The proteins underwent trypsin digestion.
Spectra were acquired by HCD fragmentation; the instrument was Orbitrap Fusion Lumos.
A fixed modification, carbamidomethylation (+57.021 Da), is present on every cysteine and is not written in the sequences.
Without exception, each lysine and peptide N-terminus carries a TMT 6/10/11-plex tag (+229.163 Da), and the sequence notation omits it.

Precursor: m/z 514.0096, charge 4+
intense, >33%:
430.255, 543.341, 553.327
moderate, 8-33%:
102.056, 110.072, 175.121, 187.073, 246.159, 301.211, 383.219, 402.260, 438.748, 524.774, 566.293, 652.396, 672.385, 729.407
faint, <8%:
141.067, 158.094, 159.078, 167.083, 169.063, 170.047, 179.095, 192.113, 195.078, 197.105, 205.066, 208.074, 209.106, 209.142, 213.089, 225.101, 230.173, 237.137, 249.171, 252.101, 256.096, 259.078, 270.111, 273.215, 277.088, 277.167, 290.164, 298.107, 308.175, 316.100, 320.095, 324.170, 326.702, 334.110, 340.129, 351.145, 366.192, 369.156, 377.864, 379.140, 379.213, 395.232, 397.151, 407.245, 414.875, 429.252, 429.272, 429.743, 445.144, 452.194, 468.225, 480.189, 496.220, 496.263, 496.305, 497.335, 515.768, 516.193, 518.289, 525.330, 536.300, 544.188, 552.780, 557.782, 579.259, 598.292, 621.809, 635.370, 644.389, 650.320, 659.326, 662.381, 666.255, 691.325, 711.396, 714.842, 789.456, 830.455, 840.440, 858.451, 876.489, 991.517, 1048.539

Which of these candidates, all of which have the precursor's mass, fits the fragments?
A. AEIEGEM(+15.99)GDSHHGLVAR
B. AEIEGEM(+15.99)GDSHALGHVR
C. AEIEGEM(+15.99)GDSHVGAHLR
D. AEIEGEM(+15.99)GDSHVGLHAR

D, peptide AEIEGEM(+15.99)GDSHVGLHAR. b and y ions matched to peaks: 20 for A, 19 for B, 22 for C and 25 for D.

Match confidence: firm, 99%
Fragment assignments: 430.26 = b2; 553.33 = y5; 543.34 = b3; 652.40 = y6; 102.06 = imm. E; 672.39 = b4; 402.26 = a2; 729.41 = b5; 110.07 = imm. H; 383.22 = y3; 301.21 = b1; 175.12 = y1; 524.77 = y10++; 246.16 = y2; 438.75 = y8++; 566.29 = y11-CH4SO++; 187.07 = int(EG); 876.49 = y8; 225.10 = int(SH); 789.46 = y7; 395.23 = y7++; 230.17 = cleaved tag; 858.45 = b6; 598.29 = y11++; 496.31 = y4; 273.22 = a1; 397.15 = int(GDSH); 644.39 = a4; 159.08 = int(EG-CO); 659.33 = y13-CH4SO++; 536.30 = y5-NH3; 1048.54 = y10; 366.19 = y3-NH3; 308.18 = int(GLH); 525.33 = b3-H2O; 197.11 = int(SH-CO); 169.06 = int(EG-H2O); 711.40 = b5-H2O; 192.11 = y3++; 830.46 = a6; 209.14 = int(HV-CO); 635.37 = y6-NH3; 324.17 = int(SHV); 691.33 = y13++; 237.14 = int(HV); 840.44 = b6-H2O; 496.26 = y9++; 209.11 = int(HA); 316.10 = int(GEM(+15.99)-H2O); 205.07 = int(M(+15.99)G); 326.70 = y6++; 259.08 = int(EM(+15.99)-H2O); 991.52 = y9; 277.09 = int(EM(+15.99)); 515.77 = y10-H2O++; 379.21 = int(GLHA); 320.10 = int(M(+15.99)GD); 277.17 = y5++; 407.25 = int(HVGL); 340.13 = int(DSH); 334.11 = int(GEM(+15.99)); 158.09 = y1-NH3; 429.74 = y8-H2O++